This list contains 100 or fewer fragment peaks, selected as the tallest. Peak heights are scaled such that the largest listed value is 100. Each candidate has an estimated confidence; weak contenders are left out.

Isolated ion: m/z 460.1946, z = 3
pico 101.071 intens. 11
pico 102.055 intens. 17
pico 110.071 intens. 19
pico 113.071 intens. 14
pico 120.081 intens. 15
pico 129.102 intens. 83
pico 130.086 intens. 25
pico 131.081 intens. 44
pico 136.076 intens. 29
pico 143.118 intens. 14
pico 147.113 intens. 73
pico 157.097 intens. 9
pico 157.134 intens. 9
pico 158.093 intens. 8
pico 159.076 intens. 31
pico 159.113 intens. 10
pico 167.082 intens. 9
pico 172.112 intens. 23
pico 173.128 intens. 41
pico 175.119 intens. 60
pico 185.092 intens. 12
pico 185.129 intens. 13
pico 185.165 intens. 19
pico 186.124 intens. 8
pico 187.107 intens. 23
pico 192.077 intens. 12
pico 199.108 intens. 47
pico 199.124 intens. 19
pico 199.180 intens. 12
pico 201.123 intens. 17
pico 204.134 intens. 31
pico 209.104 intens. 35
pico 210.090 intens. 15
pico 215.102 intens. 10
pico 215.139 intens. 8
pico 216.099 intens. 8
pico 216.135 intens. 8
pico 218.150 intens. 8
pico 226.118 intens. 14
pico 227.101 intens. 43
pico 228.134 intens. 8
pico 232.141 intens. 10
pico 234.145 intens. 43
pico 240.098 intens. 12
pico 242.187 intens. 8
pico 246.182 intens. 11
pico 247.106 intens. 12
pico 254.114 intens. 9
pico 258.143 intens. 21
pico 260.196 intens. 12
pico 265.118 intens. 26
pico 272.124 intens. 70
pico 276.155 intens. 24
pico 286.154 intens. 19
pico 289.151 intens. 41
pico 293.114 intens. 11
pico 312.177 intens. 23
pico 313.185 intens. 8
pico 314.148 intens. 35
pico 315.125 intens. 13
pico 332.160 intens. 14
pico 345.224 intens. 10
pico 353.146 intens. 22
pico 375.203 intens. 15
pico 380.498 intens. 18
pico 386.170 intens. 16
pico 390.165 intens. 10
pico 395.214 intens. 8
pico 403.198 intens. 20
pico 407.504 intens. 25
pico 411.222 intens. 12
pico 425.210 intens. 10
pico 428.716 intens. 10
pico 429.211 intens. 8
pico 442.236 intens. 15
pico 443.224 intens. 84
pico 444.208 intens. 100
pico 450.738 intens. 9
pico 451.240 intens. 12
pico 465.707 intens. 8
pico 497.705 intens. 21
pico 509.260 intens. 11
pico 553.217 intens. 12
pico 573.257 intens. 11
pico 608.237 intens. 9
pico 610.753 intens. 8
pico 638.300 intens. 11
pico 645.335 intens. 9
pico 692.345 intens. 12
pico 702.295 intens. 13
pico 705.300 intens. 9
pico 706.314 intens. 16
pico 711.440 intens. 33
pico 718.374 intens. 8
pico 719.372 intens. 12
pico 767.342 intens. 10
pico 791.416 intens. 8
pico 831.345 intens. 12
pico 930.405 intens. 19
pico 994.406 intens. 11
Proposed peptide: ASPEYEENM(ox)HR (firm)
Modified residues: oxidation on M9 | Elemental formula: C56H83N17O22S | Monoisotopic mass: 1377.5619 Da | Error: +0.0 ppm | Cleavages seen: 7 of 10 | Protein: Endoplasmic reticulum resident protein 27 (ERP27, Q96DN0) | Residues: 171-181 | Species: Homo sapiens | Observed mass: 1377.562 Da | Order taken from the database: A1-S2, P3-E4, N8-M9
Fragment annotation: y1 +R 175.12; y2 +H 312.18; y4 +NM(ox) 573.26; y5 +E 702.30; y6 +E 831.35; y7 +Y 994.41; y7++ 497.71; y9++ +PE 610.75; y9+++ 407.50; b2 +AS 159.08; y1-NH3 158.09; y3-CH4SO 395.21; y4-CH4SO 509.26; y5-CH4SO 638.30; y6-CH4SO 767.34; y7-CH4SO 930.41; y7-CH4SO++ 465.71; y8-H2O++ 553.22; a2 131.08; a3 228.13; immonium E 102.06; immonium H 110.07; immonium Y 136.08

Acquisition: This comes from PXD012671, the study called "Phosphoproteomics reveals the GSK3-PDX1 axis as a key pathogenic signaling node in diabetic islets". The study's record names Homo sapiens and Mus musculus. Sample details: material: pancreatic islets. The protease here was trypsin. Instrument and fragmentation method: Q Exactive, HCD.